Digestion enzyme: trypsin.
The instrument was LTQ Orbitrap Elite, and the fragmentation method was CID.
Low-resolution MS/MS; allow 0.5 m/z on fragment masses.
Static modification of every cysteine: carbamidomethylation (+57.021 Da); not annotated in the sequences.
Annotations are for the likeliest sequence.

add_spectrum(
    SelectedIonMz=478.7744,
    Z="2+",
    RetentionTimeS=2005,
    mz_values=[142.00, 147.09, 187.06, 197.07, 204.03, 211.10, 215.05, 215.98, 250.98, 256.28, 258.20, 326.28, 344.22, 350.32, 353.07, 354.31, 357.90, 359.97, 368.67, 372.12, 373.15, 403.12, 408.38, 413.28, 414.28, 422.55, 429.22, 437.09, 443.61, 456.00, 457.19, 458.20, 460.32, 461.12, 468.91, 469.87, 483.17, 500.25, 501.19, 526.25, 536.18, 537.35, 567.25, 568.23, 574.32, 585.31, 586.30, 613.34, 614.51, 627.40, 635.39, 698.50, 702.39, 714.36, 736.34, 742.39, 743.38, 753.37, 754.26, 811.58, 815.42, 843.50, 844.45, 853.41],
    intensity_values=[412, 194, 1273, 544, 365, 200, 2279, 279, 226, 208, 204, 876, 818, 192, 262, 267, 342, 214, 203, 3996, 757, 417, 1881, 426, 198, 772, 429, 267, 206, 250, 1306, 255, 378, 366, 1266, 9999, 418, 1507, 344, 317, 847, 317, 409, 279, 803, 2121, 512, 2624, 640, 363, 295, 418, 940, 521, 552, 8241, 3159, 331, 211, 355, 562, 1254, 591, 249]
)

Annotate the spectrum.
147.09 y1 | 204.03 y2 | 372.12 y4 | 500.25 y5 | 613.34 y6 | 742.39 y7 | 843.50 y8 | 215.05 b2 | 344.22 b3 | 457.19 b4 | 585.31 b5 | 753.37 b7 | 258.20 y3-NH3 | 197.07 b2-H2O | 326.28 b3-H2O | 567.25 b5-H2O | 736.34 b7-NH3 | 187.06 a2 or y2-NH3 | 469.87 precursor-H2O++ | 373.15 y4 13C | 458.20 b4 13C | 501.19 y5 13C | 586.30 b5 13C | 614.51 y6 13C | 743.38 y7 13C | 754.26 b7 13C | 844.45 y8 13C

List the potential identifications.
1. ITELQPAGK, probability 0.99

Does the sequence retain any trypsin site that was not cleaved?
None.

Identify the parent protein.
Methionyl-tRNA formyltransferase (fmt, A0A7V9Z4T8), residues 282 to 290.

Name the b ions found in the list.
b2, b3, b4, b5 and b7.